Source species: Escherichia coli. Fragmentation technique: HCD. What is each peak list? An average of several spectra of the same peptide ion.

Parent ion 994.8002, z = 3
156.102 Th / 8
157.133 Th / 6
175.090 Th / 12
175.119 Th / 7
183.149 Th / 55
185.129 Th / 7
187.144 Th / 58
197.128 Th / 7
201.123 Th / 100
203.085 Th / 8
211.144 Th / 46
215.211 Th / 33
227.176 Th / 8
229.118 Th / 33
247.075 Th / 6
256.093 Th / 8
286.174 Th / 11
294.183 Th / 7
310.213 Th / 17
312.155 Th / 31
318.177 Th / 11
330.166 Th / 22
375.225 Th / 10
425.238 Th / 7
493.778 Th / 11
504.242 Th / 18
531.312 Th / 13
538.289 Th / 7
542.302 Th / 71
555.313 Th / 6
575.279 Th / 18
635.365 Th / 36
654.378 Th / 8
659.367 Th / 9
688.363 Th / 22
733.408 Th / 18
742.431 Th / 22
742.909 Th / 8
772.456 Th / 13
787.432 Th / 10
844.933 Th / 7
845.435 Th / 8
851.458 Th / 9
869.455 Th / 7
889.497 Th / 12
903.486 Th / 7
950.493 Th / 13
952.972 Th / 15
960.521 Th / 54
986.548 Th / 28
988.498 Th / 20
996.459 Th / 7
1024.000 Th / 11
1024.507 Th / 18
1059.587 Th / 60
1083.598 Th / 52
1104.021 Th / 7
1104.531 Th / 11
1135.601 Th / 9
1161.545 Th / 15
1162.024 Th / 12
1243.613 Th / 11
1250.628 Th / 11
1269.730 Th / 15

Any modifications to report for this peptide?
Yes: oxidation on M6 and carbamidomethylation on C8.

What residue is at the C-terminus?
It is lysine (K).

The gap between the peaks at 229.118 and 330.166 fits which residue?
gap=101.048; residue=threonine (T); residue mass=101.048

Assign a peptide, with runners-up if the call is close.
  DITLAM(+15.99)DC(+57.02)AASEFYKDGKYVLAGEGNK (99%)

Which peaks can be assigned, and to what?
y3 318.18, y5 504.24, y6 575.28, y7 688.36, y8 787.43, y9 950.49, y11 1135.60, y12 1250.63, y15++ 844.93, y17++ 952.97, y18++ 988.50, y19++ 1024.00, y20++ 1104.02, y21++ 1161.55, b2 229.12, b3 330.17, b3-H2O 312.16, b4-H2O 425.24, a2 201.12, internal-TLA 286.17, y15++ 13C 845.44, y19++ 13C 1024.51, y20++ 13C 1104.53

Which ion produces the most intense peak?
m/z 201.123 corresponds to a2, i.e. the first 2 residues (DI), charge 1+, minus CO.